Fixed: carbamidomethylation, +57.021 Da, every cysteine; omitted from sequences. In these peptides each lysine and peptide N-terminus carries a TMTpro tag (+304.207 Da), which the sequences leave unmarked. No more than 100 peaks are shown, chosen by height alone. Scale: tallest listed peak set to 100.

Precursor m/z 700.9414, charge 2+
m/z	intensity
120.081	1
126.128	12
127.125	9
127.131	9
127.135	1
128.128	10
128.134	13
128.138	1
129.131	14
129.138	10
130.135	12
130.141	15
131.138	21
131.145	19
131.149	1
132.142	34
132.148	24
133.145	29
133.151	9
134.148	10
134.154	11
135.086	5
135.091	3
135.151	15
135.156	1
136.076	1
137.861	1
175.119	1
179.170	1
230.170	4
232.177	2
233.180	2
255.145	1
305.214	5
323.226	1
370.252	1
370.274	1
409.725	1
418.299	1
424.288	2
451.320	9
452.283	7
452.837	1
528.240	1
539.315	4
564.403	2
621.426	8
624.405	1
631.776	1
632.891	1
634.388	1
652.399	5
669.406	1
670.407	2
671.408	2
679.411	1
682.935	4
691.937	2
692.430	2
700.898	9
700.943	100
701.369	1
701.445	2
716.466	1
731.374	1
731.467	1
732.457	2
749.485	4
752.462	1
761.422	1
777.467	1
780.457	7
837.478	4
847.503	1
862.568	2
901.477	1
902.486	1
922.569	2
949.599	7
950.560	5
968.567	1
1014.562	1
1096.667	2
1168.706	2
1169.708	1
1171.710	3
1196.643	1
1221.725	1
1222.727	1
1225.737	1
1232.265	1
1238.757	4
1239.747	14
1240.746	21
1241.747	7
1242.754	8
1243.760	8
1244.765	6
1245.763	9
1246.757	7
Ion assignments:
120.081  Imm-F
126.128  reporter ion
127.125  reporter ion
127.131  reporter ion
127.135  reporter ion
128.128  reporter ion
128.134  reporter ion
128.138  reporter ion
129.131  reporter ion
129.138  reporter ion
130.135  reporter ion
130.141  reporter ion
131.138  reporter ion
131.145  reporter ion
131.149  reporter ion
132.142  reporter ion
132.148  reporter ion
133.145  reporter ion
133.151  reporter ion
134.148  reporter ion
134.154  reporter ion
135.151  reporter ion
135.156  reporter ion
305.214  tag ion
424.288  a(1)
451.320  y(1)
452.283  b(1)
539.315  b(2)
564.403  y(2)
621.426  y(3)
624.405  a(3)
634.388  b(3)-H2O
652.399  b(3)
691.937  precursor-H2O^2
692.430  precursor-NH3^2
700.943  precursor^2
701.445  precursor^2+i
732.457  y(4)-NH3
749.485  y(4)
752.462  a(4)
780.457  b(4)
837.478  b(5)
862.568  y(5)
922.569  a(6)
949.599  y(6)
950.560  b(6)
Putative IDs:
1) FSLQGLK: 99%
Mods: only the fixed ones
Chemical formula: C53[13C]14H111N11[15N]4O16
Monoisotopic mass: 1399.8684 Da
Bonds covered: 6 of 6
From protein: SH2 domain-containing protein 5 (Sh2d5, Q8JZW5)
Precursor neutral mass: 1399.868 Da
Stretches of unproven order: none

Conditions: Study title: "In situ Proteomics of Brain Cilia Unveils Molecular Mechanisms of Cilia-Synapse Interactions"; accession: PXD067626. The origin of the sample is Mus musculus. Experimental condition: extract: streptavidin-enriched biotinylated proteins; fraction: fraction 11. For digestion, trypsin was used. Dissociation method: HCD.